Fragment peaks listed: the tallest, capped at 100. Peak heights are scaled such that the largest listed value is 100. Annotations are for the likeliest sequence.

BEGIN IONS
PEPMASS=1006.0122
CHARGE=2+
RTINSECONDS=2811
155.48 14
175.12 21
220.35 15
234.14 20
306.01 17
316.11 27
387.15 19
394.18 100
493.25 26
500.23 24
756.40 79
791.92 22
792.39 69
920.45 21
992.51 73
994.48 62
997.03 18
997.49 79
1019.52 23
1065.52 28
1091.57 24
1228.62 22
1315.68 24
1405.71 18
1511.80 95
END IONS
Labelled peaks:
234.14	y2 +SK
394.18	y3 +C(+57.02)
493.25	y4 +V
792.39	y7 +GEI
992.51	y9 +TV
1091.57	y10 +V
1228.62	y11 +H
1315.68	y12 +S
1511.80	y14 +PV
756.40	y14++
791.92	y15++ +A
500.23	b5
920.45	b9
1019.52	b10 +V
1405.71	b14
997.49	precursor-NH3++
316.11	internal ADE
387.15	internal ADEA
Peptide call: IADEAPVSHVTVGEIVC(+57.02)SK (confidence 0.99)
Mods: carbamidomethylation on C17 | Calculated monoisotopic mass: 2010.0092 Da | Precursor error: +0.3 ppm | Share of listed intensity explained: 81% | Bonds covered: 11 of 18 | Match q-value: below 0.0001 | Protein: Ubiquinone biosynthesis protein UbiV (ubiV, Q577A5) | Protein's organism: Brucella abortus | Order taken from the database: I1-E4, P6-V7, T11-V12, G13-E14, S18-K19

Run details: The sample comes from Brucella abortus. The sample: strain: 104-M; material: cells. The proteins were cleaved with trypsin. Note that the instrument was Q Exactive.